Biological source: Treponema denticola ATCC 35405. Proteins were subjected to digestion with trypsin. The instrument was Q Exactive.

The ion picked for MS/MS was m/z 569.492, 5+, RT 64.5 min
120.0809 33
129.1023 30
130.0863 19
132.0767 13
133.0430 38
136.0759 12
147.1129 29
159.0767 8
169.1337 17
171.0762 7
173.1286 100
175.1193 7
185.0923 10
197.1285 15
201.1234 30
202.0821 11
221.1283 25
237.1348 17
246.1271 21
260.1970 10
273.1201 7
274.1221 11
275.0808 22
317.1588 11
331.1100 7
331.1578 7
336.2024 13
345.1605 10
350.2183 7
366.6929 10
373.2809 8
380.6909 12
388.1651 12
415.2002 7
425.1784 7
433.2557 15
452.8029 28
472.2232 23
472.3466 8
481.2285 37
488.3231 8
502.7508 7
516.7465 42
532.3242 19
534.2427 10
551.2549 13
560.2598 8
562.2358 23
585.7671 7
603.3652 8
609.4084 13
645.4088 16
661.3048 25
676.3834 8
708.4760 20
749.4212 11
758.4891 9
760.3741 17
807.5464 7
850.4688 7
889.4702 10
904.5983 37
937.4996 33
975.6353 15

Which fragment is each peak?
- 129.1023: y1-H2O
- 130.0863: y1-NH3
- 133.0430: C(cam) immonium
- 147.1129: y1
- 159.0767: b2
- 260.1970: y2
- 273.1201: internal-SNA
- 331.1578: b6++
- 336.2024: internal-HVV
- 345.1605: internal-C[Carbamidomethyl]LA
- 350.2183: internal-HVL
- 373.2809: y3
- 380.6909: b7++
- 388.1651: internal-NC[Carbamidomethyl]L
- 415.2002: b8-H2O++
- 425.1784: b4
- 433.2557: internal-PVVH
- 452.8029: y8++
- 472.2232: b9-H2O++
- 472.3466: y4
- 481.2285: b9++
- 488.3231: y9++
- 516.7465: b10++
- 532.3242: internal-PVVHV
- 534.2427: a5
- 551.2549: b11-H2O++
- 560.2598: b11++
- 562.2358: b5
- 609.4084: y5
- 645.4088: internal-PVVHVL
- 661.3048: b6
- 708.4760: y6
- 760.3741: b7
- 807.5464: y7
- 904.5983: y8
- 975.6353: y9

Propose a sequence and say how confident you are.
ASEHHVVSNASC[Carbamidomethyl]TTNC[Carbamidomethyl]LAPVVHVLLK, confident

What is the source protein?
Glyceraldehyde-3-phosphate dehydrogenase (gap, Q73MM0), residues 152 to 177.

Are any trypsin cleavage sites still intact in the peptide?
None were missed.

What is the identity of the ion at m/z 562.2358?
The peak at m/z 562.2358 belongs to b5, i.e. the first 5 residues (ASEHH), charge 1+.

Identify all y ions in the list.
y1, y2, y3, y4, y5, y6, y7, y8 and y9.